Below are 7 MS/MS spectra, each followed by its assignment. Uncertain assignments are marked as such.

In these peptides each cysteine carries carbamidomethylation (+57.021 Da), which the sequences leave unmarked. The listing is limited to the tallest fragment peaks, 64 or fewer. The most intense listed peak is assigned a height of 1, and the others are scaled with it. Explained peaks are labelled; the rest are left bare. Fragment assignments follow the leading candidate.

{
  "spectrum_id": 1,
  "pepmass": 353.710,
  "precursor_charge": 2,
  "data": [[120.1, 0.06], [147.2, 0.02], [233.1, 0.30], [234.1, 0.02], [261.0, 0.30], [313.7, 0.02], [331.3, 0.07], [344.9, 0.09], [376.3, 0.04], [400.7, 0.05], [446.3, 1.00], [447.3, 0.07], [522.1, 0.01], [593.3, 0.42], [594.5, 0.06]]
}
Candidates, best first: no peptide assigned

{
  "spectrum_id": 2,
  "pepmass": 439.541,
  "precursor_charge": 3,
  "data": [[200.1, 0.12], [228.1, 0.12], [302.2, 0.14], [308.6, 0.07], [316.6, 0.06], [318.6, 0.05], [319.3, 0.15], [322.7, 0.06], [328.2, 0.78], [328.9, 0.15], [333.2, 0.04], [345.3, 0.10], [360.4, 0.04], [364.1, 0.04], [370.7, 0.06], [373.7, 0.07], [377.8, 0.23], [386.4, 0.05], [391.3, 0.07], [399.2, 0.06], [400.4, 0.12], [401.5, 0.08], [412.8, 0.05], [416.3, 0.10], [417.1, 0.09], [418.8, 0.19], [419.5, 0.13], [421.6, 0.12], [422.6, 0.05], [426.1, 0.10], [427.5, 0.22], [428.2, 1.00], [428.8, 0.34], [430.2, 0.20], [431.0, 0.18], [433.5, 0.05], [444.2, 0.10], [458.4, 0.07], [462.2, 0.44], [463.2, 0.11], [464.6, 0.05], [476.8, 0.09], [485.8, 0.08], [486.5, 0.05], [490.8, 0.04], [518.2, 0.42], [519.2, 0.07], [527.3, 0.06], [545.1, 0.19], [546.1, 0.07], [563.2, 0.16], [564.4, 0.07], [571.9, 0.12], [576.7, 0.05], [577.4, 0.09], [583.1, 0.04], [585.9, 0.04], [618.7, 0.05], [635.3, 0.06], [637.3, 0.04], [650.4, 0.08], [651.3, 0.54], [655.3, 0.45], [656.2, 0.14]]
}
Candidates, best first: none found

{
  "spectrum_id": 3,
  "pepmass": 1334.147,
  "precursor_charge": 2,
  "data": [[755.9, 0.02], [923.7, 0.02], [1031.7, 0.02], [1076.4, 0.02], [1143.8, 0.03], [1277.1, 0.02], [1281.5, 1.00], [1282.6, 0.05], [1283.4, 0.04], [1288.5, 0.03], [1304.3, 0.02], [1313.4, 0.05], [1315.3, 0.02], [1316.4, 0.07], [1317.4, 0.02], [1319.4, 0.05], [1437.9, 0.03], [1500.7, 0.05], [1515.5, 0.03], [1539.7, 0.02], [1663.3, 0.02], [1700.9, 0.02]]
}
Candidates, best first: unidentified

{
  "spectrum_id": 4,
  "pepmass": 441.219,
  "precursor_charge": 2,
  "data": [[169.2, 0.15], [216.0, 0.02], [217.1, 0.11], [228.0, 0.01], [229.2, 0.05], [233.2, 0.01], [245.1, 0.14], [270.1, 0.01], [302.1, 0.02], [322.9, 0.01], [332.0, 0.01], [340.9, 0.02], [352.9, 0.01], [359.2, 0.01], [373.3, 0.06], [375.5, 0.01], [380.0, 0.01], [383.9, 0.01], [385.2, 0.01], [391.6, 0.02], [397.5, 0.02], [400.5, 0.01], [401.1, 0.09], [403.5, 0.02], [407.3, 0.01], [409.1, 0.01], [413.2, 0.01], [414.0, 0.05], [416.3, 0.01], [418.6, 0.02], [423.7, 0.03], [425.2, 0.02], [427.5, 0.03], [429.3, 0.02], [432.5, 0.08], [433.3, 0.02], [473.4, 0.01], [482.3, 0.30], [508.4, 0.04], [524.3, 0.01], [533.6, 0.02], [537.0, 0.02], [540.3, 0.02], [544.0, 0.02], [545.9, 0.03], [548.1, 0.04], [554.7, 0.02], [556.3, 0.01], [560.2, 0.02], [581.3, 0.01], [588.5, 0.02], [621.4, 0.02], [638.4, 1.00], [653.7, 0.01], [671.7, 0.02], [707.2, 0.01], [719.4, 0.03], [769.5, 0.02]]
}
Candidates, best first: no peptide assigned

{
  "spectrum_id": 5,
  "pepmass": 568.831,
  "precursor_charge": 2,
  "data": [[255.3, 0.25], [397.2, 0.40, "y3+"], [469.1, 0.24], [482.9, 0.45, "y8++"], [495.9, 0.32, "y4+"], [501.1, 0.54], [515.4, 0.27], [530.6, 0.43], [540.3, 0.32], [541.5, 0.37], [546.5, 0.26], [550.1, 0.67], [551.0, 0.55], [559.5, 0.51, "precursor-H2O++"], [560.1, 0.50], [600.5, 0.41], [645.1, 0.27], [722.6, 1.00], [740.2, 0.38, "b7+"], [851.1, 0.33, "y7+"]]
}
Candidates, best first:
1. ATLELLVSYK | highly likely, 85%
Monoisotopic mass: 1135.6489 Da
Order not fixed by the main ion series: A1-T2, E4-L6, S8-K10

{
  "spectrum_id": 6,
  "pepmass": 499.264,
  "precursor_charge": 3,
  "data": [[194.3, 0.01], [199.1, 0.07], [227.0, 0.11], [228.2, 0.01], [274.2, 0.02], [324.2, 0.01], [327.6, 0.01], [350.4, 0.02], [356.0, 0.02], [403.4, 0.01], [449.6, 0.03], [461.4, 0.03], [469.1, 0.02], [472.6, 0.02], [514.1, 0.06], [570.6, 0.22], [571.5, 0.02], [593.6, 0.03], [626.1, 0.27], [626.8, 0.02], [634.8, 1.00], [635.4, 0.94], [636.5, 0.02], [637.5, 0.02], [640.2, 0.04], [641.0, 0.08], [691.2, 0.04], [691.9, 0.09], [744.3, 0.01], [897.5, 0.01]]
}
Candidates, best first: no reliable match

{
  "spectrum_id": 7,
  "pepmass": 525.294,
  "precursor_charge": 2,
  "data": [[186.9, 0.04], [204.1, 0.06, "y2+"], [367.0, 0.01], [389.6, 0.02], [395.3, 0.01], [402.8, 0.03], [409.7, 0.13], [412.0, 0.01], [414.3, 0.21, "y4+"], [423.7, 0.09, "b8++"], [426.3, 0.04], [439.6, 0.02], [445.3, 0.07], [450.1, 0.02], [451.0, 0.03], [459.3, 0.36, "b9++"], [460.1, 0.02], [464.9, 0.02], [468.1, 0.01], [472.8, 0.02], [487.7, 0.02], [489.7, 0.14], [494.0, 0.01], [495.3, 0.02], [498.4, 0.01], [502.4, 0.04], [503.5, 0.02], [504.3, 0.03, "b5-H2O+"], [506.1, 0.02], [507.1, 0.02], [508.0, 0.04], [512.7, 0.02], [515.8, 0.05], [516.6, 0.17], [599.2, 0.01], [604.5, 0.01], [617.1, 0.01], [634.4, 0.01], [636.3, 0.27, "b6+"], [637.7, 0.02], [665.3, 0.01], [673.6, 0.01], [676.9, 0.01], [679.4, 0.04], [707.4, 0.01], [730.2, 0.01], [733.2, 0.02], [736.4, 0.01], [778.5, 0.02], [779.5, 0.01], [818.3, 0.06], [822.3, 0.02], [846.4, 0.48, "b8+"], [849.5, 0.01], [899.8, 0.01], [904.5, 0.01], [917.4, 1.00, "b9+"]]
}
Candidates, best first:
1. VTIHANPLAN | highly likely, 95%
Monoisotopic mass: 1048.5665 Da
From protein: Peptidyl-prolyl cis-trans isomerase (Os06g0130500, Q9SNN7)
Order not fixed by the main ion series: V1-N6, P7-L8

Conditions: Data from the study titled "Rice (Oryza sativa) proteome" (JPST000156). The sample originates from Oryza sativa. Tryptic digests of cultured rice cell proteins, optionally fractionated by SCX or IEF; nanoLC-MS/MS on an LTQ Orbitrap hybrid ion trap-orbitrap. The protein sample was treated with trypsin for digestion. Instrument: LTQ Orbitrap. The fragment scans are low resolution (about ±0.5 m/z).